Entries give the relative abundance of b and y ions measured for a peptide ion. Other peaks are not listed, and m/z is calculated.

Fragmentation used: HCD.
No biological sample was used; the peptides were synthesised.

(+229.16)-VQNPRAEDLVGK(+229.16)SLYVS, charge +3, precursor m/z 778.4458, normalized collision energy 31
(205.118,2) "y2"
(329.239,10) "b1"
(368.182,1) "y3"
(412.751,7) "b5(2+)"
(448.269,1) "b6(2+)"
(457.297,4) "b2"
(512.790,11) "b7(2+)"
(570.304,100) "b8(2+)"
(626.846,6) "b9(2+)"
(676.380,7) "b10(2+)"
(704.891,2) "b11(2+)"
(881.999,2) "y14(2+)"
(982.577,5) "y7"
(983.578,3) "b14(2+)"
(1003.049,4) "y16(2+)"
(1081.646,2) "y8"
(1139.601,1) "b8"
(1194.729,9) "y9"

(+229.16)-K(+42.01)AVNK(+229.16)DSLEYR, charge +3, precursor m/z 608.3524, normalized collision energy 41
(175.119,68) "y1"
(338.182,100) "y2"
(400.276,50) "b1"
(467.225,6) "y3"
(471.313,36) "b2"
(521.345,7) "b5(2+)"
(570.381,19) "b3"
(578.858,54) "b6(2+)"
(580.309,3) "y4"
(622.374,39) "b7(2+)"
(627.338,4) "y8(2+)"
(667.341,70) "y5"
(676.872,7) "y9(2+)"
(678.916,18) "b8(2+)"
(684.424,10) "b4"
(712.391,13) "y10(2+)"
(743.438,21) "b9(2+)"
(782.368,8) "y6"
(824.969,11) "b10(2+)"
(1253.669,3) "y8"

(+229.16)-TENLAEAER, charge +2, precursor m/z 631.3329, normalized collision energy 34
(175.119,100) "y1"
(288.143,1) "y5(2+)"
(304.162,5) "y2"
(331.218,17) "b1"
(375.199,53) "y3"
(460.260,23) "b2"
(504.241,5) "y4"
(574.303,27) "b3"
(575.278,13) "y5"
(687.387,37) "b4"
(688.362,16) "y6"
(758.425,33) "b5"
(802.405,20) "y7"
(887.467,52) "b6"
(931.448,14) "y8"
(958.504,23) "b7"
(1087.547,35) "b8"

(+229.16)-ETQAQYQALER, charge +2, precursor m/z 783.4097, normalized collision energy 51
(175.119,94) "y1"
(304.162,11) "y2"
(359.213,77) "b1"
(417.246,8) "y3"
(460.260,54) "b2"
(488.283,8) "y4"
(588.319,100) "b3"
(616.341,3) "y5"
(659.356,55) "b4"
(779.405,3) "y6"
(787.415,38) "b5"
(907.463,1) "y7"
(950.478,4) "b6"
(978.500,2) "y8"

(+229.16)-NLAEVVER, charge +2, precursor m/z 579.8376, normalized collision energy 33
(175.119,100) "y1"
(304.162,4) "y2"
(344.213,36) "b1"
(403.230,4) "y3"
(457.297,20) "b2"
(502.298,39) "y4"
(528.334,22) "b3"
(631.341,8) "y5"
(657.377,82) "b4"
(702.378,23) "y6"
(756.445,70) "b5"
(815.462,20) "y7"
(855.514,42) "b6"
(984.556,50) "b7"

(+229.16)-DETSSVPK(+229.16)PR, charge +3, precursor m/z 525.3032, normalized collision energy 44
(175.119,54) "y1"
(272.172,70) "y2"
(345.197,66) "b1"
(363.745,70) "y4(2+)"
(413.279,13) "y5(2+)"
(456.795,8) "y6(2+)"
(474.240,68) "b2"
(500.311,13) "y7(2+)"
(550.835,28) "y8(2+)"
(575.287,48) "b3"
(615.356,29) "y9(2+)"
(629.430,6) "y3"
(651.869,20) "b8(2+)"
(662.319,59) "b4"
(726.482,99) "y4"
(749.352,100) "b5"
(825.551,7) "y5"
(848.420,27) "b6"
(912.583,14) "y6"
(999.615,18) "y7"
(1100.662,7) "y8"

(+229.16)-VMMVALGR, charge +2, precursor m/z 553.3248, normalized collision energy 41
(175.119,75) "y1"
(232.140,14) "y2"
(329.239,45) "b1"
(345.224,10) "y3"
(416.262,15) "y4"
(460.279,53) "b2"
(515.330,13) "y5"
(591.320,100) "b3"
(646.370,22) "y6"
(690.388,78) "b4"
(761.425,83) "b5"
(777.411,56) "y7"
(874.509,9) "b6"

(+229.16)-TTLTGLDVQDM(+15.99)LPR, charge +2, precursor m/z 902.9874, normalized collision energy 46
(175.119,61) "y1"
(272.172,83) "y2"
(331.218,79) "b1"
(385.256,29) "y3"
(432.266,84) "b2"
(532.291,4) "y4"
(545.350,51) "b3"
(646.397,41) "b4"
(703.419,57) "b5"
(816.503,20) "b6"
(931.530,100) "b7"
(1030.598,10) "b8"
(1158.657,3) "b9"
(1273.684,7) "b10"

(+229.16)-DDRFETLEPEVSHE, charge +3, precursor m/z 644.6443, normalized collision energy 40
(148.060,12) "y1"
(285.119,59) "y2"
(308.666,9) "b3(2+)"
(345.197,23) "b1"
(372.151,22) "y3"
(382.200,2) "b4(2+)"
(446.722,14) "b5(2+)"
(460.224,11) "b2"
(471.220,5) "y4"
(497.246,15) "b6(2+)"
(553.788,18) "b7(2+)"
(618.309,100) "b8(2+)"
(666.835,27) "b9(2+)"
(697.315,4) "y6"
(731.357,87) "b10(2+)"
(780.891,12) "b11(2+)"
(824.407,7) "b12(2+)"
(892.436,5) "b5"
(1235.611,11) "b8"
(1461.706,4) "b10"

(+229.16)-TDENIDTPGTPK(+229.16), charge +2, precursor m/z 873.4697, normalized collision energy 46
(331.218,21) "b1"
(376.276,32) "y1"
(446.245,92) "b2"
(473.328,100) "y2"
(575.287,42) "b3"
(631.398,6) "y4"
(689.330,64) "b4"
(728.450,18) "y5"
(802.414,13) "b5"
(829.498,3) "y6"
(917.441,51) "b6"
(944.525,2) "y7"
(1018.489,5) "b7"
(1172.563,2) "b9"

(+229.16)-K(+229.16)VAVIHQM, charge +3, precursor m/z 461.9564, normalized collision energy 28
(150.058,3) "y1"
(278.117,15) "y2"
(294.218,2) "b1(2+)"
(343.752,2) "b2(2+)"
(379.270,7) "b3(2+)"
(415.176,5) "y3"
(428.805,35) "b4(2+)"
(485.347,100) "b5(2+)"
(553.876,95) "b6(2+)"
(617.905,2) "b7(2+)"
(856.602,4) "b4"
(969.686,13) "b5"

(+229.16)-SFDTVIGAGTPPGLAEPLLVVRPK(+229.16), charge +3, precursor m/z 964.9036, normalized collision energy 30
(317.202,2) "b1"
(464.271,2) "b2"
(473.328,5) "y2"
(575.897,20) "y8(2+)"
(579.298,13) "b3"
(629.430,2) "y3"
(640.419,3) "y9(2+)"
(675.937,3) "y10(2+)"
(680.345,7) "b4"
(728.498,2) "y4"
(732.479,1) "y11(2+)"
(760.990,2) "y12(2+)"
(779.414,24) "b5"
(809.516,7) "y13(2+)"
(827.566,3) "y5"
(858.043,100) "y14(2+)"
(892.498,21) "b6"
(908.567,4) "y15(2+)"
(937.077,5) "y16(2+)"
(940.651,3) "y6"
(949.519,10) "b7"
(972.596,3) "y17(2+)"
(1001.107,7) "y18(2+)"
(1020.556,12) "b8"
(1053.735,1) "y7"
(1057.649,6) "y19(2+)"
(1077.578,11) "b9"
(1150.787,26) "y8"
(1157.707,3) "y21(2+)"
(1178.625,44) "b10"
(1210.691,2) "b22(2+)"
(1279.830,7) "y9"
(1350.867,11) "y10"
(1463.951,2) "y11"
(1520.973,4) "y12"
(1618.025,13) "y13"
(1715.078,15) "y14"
(1742.916,3) "b16"

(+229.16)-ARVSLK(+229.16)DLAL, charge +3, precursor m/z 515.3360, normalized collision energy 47
(132.102,82) "y1"
(203.139,44) "y2"
(229.158,100) "b2(2+)"
(278.692,9) "b3(2+)"
(301.207,50) "b1"
(322.208,26) "b4(2+)"
(378.750,15) "b5(2+)"
(457.308,18) "b2"
(556.377,3) "b3"
(557.379,15) "b6(2+)"
(614.893,35) "b7(2+)"
(643.409,9) "b4"
(671.435,3) "b8(2+)"
(756.493,41) "b5"
(788.508,9) "y5"
(988.624,3) "y7"
(1228.778,3) "b7"

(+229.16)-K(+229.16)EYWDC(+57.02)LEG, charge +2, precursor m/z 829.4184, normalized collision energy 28
(205.082,1) "y2"
(318.166,2) "y3"
(478.197,3) "y4"
(533.310,11) "b4(2+)"
(587.428,5) "b1"
(590.824,100) "b5(2+)"
(670.839,67) "b6(2+)"
(716.471,4) "b2"
(727.381,51) "b7(2+)"
(791.902,68) "b8(2+)"
(879.534,3) "b3"
(1065.613,2) "b4"
(1180.640,4) "b5"
(1340.671,2) "b6"